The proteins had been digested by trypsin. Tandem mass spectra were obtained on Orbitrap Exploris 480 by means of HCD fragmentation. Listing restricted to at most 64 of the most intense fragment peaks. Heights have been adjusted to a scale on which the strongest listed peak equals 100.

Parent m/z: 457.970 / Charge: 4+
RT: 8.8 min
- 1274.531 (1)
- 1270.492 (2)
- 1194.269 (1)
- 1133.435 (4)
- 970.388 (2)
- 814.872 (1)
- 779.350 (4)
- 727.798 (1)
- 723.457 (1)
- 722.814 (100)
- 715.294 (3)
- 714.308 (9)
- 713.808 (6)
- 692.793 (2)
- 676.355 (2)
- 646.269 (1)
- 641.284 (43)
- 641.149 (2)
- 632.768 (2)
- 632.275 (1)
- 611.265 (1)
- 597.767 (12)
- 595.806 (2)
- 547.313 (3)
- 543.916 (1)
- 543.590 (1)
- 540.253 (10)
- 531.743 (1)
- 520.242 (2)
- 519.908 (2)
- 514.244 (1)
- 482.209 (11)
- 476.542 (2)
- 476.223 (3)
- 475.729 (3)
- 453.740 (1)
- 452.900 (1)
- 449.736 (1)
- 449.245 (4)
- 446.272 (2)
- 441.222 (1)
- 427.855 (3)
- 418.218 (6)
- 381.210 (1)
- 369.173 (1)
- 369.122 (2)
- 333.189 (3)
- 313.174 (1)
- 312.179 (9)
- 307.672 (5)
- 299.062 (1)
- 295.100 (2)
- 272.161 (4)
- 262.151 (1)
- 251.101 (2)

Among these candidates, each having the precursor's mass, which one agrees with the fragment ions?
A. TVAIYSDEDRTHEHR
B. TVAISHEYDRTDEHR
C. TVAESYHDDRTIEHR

Choose A, TVAIYSDEDRTHEHR.

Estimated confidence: 99%
Labelled peaks:
y2	312.179
y3	441.222
y6(2+)	418.218
y7(2+)	475.729
y8(2+)	540.253
y9(2+)	597.767
y10(2+)	641.284
y10(3+)	427.855
y11(2+)	722.814
y11(3+)	482.209
y12(2+)	779.350
y12(3+)	519.908
y13(2+)	814.872
y13(3+)	543.590
b3	272.161
y8-NH3(2+)	531.743
y10-H2O(2+)	632.275
y10-NH3(2+)	632.768
y11-H2O(2+)	713.808
y11-NH3(2+)	714.308
int. YS	251.101
y12(3+) iso1	520.242